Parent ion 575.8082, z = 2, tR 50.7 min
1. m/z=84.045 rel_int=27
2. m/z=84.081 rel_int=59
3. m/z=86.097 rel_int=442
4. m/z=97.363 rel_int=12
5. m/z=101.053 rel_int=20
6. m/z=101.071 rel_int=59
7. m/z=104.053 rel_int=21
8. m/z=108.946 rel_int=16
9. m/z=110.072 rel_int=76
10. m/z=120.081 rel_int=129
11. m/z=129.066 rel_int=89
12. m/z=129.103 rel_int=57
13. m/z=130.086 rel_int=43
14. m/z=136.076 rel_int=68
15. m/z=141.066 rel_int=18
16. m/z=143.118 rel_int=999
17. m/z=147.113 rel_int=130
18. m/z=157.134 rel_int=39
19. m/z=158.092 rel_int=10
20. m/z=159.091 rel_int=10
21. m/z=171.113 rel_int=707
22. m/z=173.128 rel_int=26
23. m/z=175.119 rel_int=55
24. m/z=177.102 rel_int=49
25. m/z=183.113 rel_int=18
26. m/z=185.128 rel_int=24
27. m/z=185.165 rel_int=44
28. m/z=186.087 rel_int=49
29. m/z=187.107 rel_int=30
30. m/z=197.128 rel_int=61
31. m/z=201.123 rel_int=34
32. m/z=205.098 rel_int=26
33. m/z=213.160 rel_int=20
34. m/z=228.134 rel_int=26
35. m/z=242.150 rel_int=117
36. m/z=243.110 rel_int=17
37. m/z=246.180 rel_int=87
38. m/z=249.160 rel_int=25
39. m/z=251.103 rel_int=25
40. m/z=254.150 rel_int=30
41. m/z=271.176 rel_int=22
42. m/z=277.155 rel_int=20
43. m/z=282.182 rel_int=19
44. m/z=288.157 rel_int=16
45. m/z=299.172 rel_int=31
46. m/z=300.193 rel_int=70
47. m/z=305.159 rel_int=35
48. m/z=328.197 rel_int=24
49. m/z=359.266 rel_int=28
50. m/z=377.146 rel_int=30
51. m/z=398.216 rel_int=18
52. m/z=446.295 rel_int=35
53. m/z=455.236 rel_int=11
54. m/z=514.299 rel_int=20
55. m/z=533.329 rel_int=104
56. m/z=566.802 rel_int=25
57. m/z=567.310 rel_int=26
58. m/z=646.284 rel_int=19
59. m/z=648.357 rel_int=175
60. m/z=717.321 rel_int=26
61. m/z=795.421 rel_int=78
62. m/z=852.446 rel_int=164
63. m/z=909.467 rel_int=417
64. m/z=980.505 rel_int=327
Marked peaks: 147.11 is y1, 246.18 is y2, 359.27 is y3, 446.30 is y4, 533.33 is y5, 648.36 is y6, 795.42 is y7, 398.22 is y7 2+, 852.45 is y8, 909.47 is y9, 455.24 is y9 2+, 980.51 is y10, 171.11 is b2, 242.15 is b3, 299.17 is b4, 129.10 is y1-H2O, 130.09 is y1-NH3, 143.12 is a2, 271.18 is a4, 566.80 is p-H2O 2+, 101.07 is internal AG-CO, 129.07 is internal AG, 157.13 is internal LA-CO, 173.13 is internal SI-CO, 177.10 is internal GF-CO, 183.11 is internal SI-H2O, 185.13 is internal LA, 185.17 is internal IV-CO, 186.09 is internal AGG, 201.12 is internal SI, 205.10 is internal GF, 213.16 is internal IV, 282.18 is internal SIV-H2O, 288.16 is internal SSI, 300.19 is internal SIV, 377.15 is internal GGFN(+0.98), 84.08 is immonium K-NH3, 86.10 is immonium L/I, 120.08 is immonium F
Possible sequences:
1. GLAGGFN(+0.98)SSIVK | 0.99
PTMs: deamidation on N7; Chemical formula: C51H83N13O17; Precursor mass error: -1.0 ppm; Intensity explained: 87%; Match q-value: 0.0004; Organism: Paracoccus denitrificans; Measured neutral mass: 1149.602 Da

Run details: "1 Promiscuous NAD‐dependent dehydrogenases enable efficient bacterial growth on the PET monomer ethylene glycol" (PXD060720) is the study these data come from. Species of origin: Paracoccus denitrificans SD1. Sample conditions: material: cells. Protease: trypsin. Note that the data were acquired on Orbitrap Exploris 480 with HCD fragmentation.